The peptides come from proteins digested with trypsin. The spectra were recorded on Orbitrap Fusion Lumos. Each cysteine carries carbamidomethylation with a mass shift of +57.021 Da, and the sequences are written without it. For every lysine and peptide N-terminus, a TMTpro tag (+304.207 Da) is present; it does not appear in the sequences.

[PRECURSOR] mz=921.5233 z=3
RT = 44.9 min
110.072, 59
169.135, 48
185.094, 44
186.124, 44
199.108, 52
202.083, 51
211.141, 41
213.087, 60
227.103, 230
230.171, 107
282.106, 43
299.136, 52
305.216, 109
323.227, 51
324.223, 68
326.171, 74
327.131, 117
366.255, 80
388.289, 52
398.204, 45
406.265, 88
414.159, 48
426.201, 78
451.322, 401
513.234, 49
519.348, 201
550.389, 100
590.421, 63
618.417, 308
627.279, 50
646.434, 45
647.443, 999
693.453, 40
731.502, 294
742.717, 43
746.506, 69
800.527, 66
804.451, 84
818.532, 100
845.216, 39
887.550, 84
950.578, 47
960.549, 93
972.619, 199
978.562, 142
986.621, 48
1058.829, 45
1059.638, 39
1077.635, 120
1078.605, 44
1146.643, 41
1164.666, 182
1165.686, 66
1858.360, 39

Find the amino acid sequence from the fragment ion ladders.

At charge 3+, a precursor m/z of 921.5233 gives a neutral mass of 2761.548 Da.

The y-ion series, read from the C-terminus, with a start of 19.018 (water plus a proton):
y1 451.322: +432.304 = K(+304.21)
y2 550.389: +99.067 = V
y3 647.443: +97.054 = P
y4 746.506: +99.063 = V
y? 1059.638: +313.132 = a gap that this step does not resolve
Last y ion to MH+: 1702.92 = a gap that this step does not resolve

Beginning at a proton (1.007), read the b ions from the N-terminus:
b1 406.265: +405.258 = T with the terminal +304.21
b2 519.348: +113.083 = L/I
b3 618.417: +99.069 = V
b4 731.502: +113.085 = L/I
b5 818.532: +87.030 = S
b6 978.562: +160.030 = C(+57.02)
b7 1077.635: +99.073 = V
b8 1164.666: +87.031 = S

From b 1164.666, y 1059.638 and the neutral mass: 539.26 = a gap that this step does not resolve

These steps get as far as TLVLSCVS[539.26 Da][313.132 Da]VPVK, leaving the gaps open. Any L could be I.

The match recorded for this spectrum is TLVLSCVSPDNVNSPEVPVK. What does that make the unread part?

PDNVN accounts for the 539.26 gap (calc. 539.234).
SPE accounts for the 313.132 gap (calc. 313.127).
Whole peptide: calculated 2761.518 Da, measured 2761.548.

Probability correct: 0.90
Interpreted peaks:
451.322	y1
550.389	y2
647.443	y3
324.223	y3 2+
746.506	y4
1059.638	y7
406.265	b1
519.348	b2
618.417	b3
731.502	b4
818.532	b5
978.562	b6
1077.635	b7
1164.666	b8
800.527	b5-H2O
960.549	b6-H2O
1146.643	b8-H2O
590.421	a3
185.094	internal SP
199.108	internal PE-CO
202.083	internal NS
213.087	internal PD
227.103	internal PE
299.136	internal NSP
326.171	internal PEV
327.131	internal PDN
398.204	internal VNSP
426.201	internal PDNV
627.279	internal PDNVNS
305.216	intact tag